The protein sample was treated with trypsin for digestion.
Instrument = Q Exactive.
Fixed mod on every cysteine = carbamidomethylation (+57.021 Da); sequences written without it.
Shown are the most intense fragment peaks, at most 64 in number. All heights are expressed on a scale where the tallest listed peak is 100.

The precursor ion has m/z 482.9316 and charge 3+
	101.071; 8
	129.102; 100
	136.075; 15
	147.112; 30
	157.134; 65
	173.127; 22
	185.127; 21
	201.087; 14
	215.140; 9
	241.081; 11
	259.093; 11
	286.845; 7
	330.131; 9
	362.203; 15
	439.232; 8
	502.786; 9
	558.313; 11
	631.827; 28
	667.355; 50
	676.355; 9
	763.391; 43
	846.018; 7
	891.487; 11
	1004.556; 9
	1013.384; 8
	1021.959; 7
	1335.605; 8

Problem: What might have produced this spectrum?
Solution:
#1 LAEELKSNSLSQK [confident, 99%]

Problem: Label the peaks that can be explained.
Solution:
129.102 → y1-18
157.134 → a2
667.355 → y12^2+
763.391 → y7
147.112 → y1
631.827 → y11^2+
185.127 → b2
362.203 → y3
201.087 → int AE
558.313 → y10-18^2+
891.487 → y8
502.786 → y9^2+
1004.556 → y9
676.355 → y6
101.071 → Imm-Q

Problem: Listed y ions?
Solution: y1, y3, y6, y7, y8, y9, y11 and y12.

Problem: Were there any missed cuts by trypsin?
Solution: The peptide has 1, after K6.